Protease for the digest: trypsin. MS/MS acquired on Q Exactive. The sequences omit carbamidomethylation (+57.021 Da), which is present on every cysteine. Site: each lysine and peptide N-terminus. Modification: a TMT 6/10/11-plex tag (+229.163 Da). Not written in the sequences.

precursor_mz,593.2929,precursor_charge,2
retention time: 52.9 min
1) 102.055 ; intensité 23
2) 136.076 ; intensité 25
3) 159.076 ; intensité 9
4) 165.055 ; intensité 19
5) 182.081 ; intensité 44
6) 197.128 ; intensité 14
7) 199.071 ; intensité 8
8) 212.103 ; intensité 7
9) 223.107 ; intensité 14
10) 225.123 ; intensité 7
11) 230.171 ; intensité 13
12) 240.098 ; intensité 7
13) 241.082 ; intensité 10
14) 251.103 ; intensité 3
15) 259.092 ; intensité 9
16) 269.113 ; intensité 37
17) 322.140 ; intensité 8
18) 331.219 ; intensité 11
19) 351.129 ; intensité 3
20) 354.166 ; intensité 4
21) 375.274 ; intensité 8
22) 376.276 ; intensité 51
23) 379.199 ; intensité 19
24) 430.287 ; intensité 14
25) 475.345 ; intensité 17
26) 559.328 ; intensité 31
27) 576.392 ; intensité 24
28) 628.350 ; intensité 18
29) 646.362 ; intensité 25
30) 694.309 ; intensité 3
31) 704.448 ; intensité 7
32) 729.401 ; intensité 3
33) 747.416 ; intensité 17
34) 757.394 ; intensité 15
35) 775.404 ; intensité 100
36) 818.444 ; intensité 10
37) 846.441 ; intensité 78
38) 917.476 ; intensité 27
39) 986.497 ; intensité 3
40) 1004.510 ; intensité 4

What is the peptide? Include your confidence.
TVESEAASY
Confidence: 90%

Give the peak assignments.
b5 (775.404); b6 (846.441); y1 (182.081); y2 (269.113); b3 (559.328); b7 (917.476); Imm-Y (136.076); b4 (646.362); Imm-E (102.055); b4-H2O (628.350); b5-H2O (757.394); b2 (430.287); cleaved tag (230.171); b1 (331.219); a6 (818.444); int AS (159.076); y3-H2O (322.140); b8 (1004.510); b8-H2O (986.497); y2-H2O (251.103)

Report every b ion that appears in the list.
b1, b2, b3, b4, b5, b6, b7 and b8.

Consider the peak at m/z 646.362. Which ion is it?
That peak, m/z 646.362, is b4: the first 4 residues (TVES), charge 1+.

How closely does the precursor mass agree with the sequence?
Referenced to the computed m/z of 593.2955, the error is -4.3 ppm.

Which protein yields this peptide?
Proteasome activator complex subunit 3 (Psme3, P61290), residues 167 to 175.